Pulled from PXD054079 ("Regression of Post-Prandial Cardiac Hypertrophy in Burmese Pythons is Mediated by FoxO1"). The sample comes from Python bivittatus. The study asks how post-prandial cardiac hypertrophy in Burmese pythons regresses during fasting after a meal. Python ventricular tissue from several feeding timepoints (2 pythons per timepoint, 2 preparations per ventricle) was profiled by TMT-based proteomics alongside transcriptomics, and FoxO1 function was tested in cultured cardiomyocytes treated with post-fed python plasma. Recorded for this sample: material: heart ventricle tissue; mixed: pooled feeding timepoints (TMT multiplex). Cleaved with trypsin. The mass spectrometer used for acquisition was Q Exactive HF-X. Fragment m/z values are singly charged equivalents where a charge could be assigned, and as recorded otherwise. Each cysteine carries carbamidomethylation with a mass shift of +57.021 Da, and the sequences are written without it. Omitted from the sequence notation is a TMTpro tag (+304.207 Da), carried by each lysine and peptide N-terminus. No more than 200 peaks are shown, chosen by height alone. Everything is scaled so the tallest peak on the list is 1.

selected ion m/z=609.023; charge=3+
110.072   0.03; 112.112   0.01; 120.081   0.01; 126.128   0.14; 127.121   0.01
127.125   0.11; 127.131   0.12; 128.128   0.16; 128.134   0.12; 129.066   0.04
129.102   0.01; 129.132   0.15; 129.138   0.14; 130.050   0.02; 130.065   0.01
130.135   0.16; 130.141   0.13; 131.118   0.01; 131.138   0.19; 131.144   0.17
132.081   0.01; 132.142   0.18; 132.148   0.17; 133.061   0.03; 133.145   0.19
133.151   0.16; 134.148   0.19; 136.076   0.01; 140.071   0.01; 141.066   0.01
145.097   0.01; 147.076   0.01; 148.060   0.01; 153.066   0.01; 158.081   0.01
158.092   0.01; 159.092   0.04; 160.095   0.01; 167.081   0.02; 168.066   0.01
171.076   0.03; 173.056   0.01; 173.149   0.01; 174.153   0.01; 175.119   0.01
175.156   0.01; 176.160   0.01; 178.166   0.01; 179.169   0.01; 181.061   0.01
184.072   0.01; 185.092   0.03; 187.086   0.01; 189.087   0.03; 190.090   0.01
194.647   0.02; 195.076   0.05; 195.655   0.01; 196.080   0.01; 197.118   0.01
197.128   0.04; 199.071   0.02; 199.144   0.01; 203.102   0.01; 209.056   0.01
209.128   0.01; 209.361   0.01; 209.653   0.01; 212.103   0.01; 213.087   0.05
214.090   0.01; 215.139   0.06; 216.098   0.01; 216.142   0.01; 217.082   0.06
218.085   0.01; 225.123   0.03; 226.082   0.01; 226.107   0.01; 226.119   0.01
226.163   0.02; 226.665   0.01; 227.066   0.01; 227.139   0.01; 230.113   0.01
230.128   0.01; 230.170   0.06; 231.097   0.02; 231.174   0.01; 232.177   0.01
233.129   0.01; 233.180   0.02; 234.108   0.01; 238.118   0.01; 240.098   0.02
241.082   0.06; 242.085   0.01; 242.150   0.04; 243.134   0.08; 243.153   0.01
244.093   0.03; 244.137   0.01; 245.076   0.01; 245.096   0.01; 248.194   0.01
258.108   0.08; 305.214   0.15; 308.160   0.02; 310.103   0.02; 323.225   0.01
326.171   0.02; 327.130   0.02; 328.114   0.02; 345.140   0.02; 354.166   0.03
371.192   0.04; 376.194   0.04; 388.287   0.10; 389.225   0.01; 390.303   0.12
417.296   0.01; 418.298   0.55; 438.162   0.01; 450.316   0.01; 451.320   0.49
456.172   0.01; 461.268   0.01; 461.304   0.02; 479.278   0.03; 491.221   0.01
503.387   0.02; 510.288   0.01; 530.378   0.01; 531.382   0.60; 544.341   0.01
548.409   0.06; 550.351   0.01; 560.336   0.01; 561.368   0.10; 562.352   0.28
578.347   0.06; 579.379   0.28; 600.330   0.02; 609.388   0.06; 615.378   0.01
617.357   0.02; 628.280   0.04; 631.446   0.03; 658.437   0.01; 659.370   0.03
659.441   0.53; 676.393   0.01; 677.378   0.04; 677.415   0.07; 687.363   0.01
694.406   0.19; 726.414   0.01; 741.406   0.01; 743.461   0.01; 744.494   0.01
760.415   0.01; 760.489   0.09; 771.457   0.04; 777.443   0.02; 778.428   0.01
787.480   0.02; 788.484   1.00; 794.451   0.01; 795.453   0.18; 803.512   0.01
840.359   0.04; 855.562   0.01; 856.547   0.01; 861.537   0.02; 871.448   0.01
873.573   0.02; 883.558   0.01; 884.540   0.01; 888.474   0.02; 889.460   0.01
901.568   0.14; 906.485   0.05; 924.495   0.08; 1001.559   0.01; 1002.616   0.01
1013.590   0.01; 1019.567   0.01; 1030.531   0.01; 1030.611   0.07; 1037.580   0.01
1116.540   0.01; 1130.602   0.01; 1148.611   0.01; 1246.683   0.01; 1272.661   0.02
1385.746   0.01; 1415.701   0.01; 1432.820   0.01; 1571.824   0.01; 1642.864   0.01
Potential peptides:
* IIQELETDQK (almost certain)
Modifications: only the fixed ones; Chemical formula: C68[13C]14H139N15[15N]4O26; Bond coverage: 9 of 9; Protein: Mitochondrial proton/calcium exchanger protein (LOC103067614, A0A9F2NR53); Position in protein: 75-84; Taxon: Python bivittatus; Observed mass: 1824.047 Da; Stretches of unproven order: none
Assigned peaks: 451.320 (y1), 226.163 (y1^2), 579.379 (y2), 694.406 (y3), 795.453 (y4), 924.495 (y5), 1037.580 (y6), 418.298 (b1), 531.382 (b2), 659.441 (b3), 788.484 (b4), 901.568 (b5), 1030.611 (b6), 1246.683 (b8), 561.368 (y2-H2O), 562.352 (y2-NH3), 676.393 (y3-H2O), 677.378 (y3-NH3), 777.443 (y4-H2O), 778.428 (y4-NH3), 389.225 (y4-H2O^2), 906.485 (y5-H2O), 1019.567 (y6-H2O), 510.288 (y6-H2O^2), 1148.611 (y7-H2O), 771.457 (b4-NH3), 883.558 (b5-H2O), 884.540 (b5-NH3), 1013.590 (b6-NH3), 390.303 (a1), 503.387 (a2), 631.446 (a3), 760.489 (a4), 873.573 (a5), 1002.616 (a6), 189.087 (internal-TD-CO), 199.071 (internal-TD-H2O), 203.102 (internal-ET-CO), 213.087 (internal-ET-H2O), 215.139 (internal-EL-CO), 216.098 (internal-DQ-CO), 217.082 (internal-TD), 225.123 (internal-EL-H2O), 230.113 (internal-QE-CO), 231.097 (internal-ET), 240.098 (internal-QE-H2O), 242.150 (internal-IQ), 243.134 (internal-EL), 244.093 (internal-DQ), 258.108 (internal-QE), 327.130 (internal-TDQ-H2O), 345.140 (internal-TDQ), 371.192 (internal-IQE), 305.214 (intact tag), 126.128 (reporter), 127.121 (reporter), 127.125 (reporter), 127.131 (reporter), 128.128 (reporter), 128.134 (reporter), 129.132 (reporter), 129.138 (reporter), 130.135 (reporter), 130.141 (reporter), 131.138 (reporter), 131.144 (reporter), 132.142 (reporter), 132.148 (reporter), 133.145 (reporter), 133.151 (reporter), 134.148 (reporter), 190.090 (internal-TD-CO+i), 214.090 (internal-ET-H2O+i), 216.142 (internal-EL-CO+i), 218.085 (internal-TD+i), 226.665 (y1^2+i), 243.153 (internal-IQ+i), 244.137 (internal-EL+i), 245.096 (internal-DQ+i)